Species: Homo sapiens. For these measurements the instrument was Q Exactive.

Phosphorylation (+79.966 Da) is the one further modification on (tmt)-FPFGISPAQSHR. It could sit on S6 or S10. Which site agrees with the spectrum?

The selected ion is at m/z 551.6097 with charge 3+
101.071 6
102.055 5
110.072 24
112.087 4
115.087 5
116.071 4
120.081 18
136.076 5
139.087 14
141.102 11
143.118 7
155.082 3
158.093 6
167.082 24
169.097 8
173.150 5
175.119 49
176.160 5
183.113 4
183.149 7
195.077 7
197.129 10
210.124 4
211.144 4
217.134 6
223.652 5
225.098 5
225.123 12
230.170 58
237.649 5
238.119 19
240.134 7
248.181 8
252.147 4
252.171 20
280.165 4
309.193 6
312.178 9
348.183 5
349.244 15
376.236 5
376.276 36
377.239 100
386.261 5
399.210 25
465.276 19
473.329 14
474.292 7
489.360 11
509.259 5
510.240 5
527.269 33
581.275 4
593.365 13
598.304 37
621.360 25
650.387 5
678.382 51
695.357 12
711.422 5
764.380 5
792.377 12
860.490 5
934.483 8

Result: site S6, (tmt)-FPFGIS(ph)PAQSHR. Localization to S6 is in line with y3 at 399.210, y4 at 527.269 and y5 at 598.304; localization to S10 is not.

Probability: 99%
Fragment matches: 175.119 [y1], 312.178 [y2], 399.210 [y3], 527.269 [y4], 598.304 [y5], 695.357 [y6], 348.183 [y6²⁺], 377.239 [b1], 474.292 [b2], 621.360 [b3], 678.382 [b4], 158.093 [y1-NH3], 509.259 [y4-H2O], 510.240 [y4-NH3], 581.275 [y5-NH3], 764.380 [y7-H3PO4], 934.483 [y9-H3PO4], 860.490 [b6-H3PO4], 349.244 [a1], 593.365 [a3], 650.387 [a4], 141.102 [int. PA-CO], 169.097 [int. PA], 225.098 [int. SH], 101.071 [imm Q], 110.072 [imm H], 112.087 [imm R-NH3], 120.081 [imm F], 230.170 [whole tag]